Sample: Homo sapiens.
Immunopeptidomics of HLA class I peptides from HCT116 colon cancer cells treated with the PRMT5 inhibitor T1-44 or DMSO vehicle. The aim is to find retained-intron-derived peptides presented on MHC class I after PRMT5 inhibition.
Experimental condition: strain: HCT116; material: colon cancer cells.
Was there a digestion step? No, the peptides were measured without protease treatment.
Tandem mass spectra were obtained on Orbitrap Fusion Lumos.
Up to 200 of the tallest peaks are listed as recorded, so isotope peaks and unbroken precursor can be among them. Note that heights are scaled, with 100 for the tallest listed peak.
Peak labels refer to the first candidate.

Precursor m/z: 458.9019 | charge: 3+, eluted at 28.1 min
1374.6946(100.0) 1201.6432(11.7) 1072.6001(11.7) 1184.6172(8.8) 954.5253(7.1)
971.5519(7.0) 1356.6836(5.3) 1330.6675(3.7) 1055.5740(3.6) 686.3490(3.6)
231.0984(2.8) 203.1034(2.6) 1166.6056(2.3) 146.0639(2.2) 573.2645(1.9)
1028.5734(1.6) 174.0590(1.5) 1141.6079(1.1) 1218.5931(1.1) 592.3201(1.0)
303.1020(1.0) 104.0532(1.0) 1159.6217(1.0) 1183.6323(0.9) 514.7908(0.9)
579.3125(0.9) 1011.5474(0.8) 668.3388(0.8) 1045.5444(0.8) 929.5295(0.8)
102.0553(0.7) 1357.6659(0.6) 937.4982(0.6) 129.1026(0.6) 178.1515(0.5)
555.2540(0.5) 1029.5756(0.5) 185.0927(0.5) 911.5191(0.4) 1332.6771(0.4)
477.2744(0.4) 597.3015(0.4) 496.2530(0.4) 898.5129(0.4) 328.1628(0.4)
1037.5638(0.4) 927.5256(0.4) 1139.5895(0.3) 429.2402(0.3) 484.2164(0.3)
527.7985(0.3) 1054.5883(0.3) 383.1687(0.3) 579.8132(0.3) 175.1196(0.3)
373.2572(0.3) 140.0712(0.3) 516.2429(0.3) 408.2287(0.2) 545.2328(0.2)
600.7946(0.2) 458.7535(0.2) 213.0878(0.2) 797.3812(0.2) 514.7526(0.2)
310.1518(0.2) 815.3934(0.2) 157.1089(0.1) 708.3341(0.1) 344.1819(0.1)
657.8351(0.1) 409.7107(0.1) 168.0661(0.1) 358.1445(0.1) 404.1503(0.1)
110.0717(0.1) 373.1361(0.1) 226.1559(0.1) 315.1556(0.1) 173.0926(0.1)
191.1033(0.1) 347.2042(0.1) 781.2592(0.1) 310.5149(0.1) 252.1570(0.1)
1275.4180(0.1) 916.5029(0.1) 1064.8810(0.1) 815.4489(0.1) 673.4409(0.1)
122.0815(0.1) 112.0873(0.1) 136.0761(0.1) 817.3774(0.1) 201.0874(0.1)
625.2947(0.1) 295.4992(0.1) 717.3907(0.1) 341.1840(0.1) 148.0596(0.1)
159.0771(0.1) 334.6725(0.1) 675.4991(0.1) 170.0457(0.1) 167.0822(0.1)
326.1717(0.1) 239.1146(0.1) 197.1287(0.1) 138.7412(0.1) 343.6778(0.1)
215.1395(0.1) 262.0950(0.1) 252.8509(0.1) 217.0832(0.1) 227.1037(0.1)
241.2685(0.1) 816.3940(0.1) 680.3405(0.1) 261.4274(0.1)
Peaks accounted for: y1 +R at 175.1196 | y3 +AT at 347.2042 | y4 2+ +R at 252.1570 | y8 at 971.5519 | y9 +T at 1072.6001 | y10 +E at 1201.6432 | b1 +(+42.01)-M at 174.0590 | b2 +E at 303.1020 | b3 +T at 404.1503 | b8 2+ at 514.7526 | b10 2+ +AT at 600.7946 | y1-H2O at 157.1089 | y7-NH3 2+ at 429.2402 | y8-NH3 at 954.5253 | y8-H2O 2+ at 477.2744 | y9-H2O at 1054.5883 | y9-NH3 at 1055.5740 | y9-H2O 2+ at 527.7985 | y10-H2O at 1183.6323 | y10-NH3 at 1184.6172 | y10-H2O 2+ at 592.3201 | a1 at 146.0639 | precursor at 1374.6946 | imm(E) at 102.0553 | imm(M) at 104.0532 | imm(R-NH3) at 112.0873
Ranked matches:
- (+42.01)-METPSQRRATR - 90%
Modifications: acetylation on the N-terminus
Molecular formula: C54H95N21O19S
Calculated mass: 1373.6834 Da
Mass error: +0.4 ppm
Share of listed intensity explained: 78%
Bond coverage: 6 of 10
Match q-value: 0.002
Species: Homo sapiens
Measured neutral mass: 1373.684 Da
Stretches of unproven order: P4-R7, A9-T10
Another precursor seems to contribute: TELGSTHTA (2+, m/z 458.72): y2 at 191.1033 | b2 at 231.0984 | y3 at 328.1628 | b3 at 344.1819 | y5 at 516.2429 | y6 at 573.2645 | y7 at 686.3490 | y8 at 815.3934